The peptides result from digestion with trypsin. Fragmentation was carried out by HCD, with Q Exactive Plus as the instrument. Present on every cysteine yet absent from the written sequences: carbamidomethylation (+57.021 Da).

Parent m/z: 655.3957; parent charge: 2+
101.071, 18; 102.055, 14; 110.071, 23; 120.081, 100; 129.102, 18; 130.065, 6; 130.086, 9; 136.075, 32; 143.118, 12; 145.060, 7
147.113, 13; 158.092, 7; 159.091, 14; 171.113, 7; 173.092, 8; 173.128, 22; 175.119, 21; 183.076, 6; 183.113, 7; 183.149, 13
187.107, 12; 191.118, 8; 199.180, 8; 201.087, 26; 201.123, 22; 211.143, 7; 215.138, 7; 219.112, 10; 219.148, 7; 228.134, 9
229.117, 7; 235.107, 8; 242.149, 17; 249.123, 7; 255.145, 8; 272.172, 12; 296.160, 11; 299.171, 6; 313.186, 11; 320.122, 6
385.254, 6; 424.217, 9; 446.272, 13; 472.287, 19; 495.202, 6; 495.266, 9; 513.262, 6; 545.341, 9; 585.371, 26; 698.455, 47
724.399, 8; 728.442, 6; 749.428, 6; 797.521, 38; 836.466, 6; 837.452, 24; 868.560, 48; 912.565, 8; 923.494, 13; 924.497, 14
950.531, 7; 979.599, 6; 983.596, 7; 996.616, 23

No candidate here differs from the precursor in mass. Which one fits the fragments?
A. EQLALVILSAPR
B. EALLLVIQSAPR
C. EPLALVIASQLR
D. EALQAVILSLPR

D
Matched b and y ion counts: 3 for A, 4 for B, 1 for C and 11 for D.

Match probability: 0.99
Ion assignments: 101.07 -> imm(Q), 102.06 -> a1, 158.09 -> y1-NH3, 173.09 -> a2, 175.12 -> y1, 183.08 -> b2-H2O, 201.09 -> b2, 255.15 -> y2-NH3, 272.17 -> y2, 296.16 -> b3-H2O, 299.17 -> internal-QAV, 313.19 -> internal-ALQ, 385.25 -> y3, 424.22 -> b4-H2O, 472.29 -> y4, 513.26 -> b5, 585.37 -> y5, 698.46 -> y6, 797.52 -> y7, 868.56 -> y8, 979.60 -> y9-NH3, 996.62 -> y9
Likely interfering peptide: SGGPDLHNFISSGFVTLGR (3+, m/z 654.34): 145.06 -> b2, 446.27 -> y4, 545.34 -> y5, 749.43 -> y7, 836.47 -> y8, 923.49 -> y9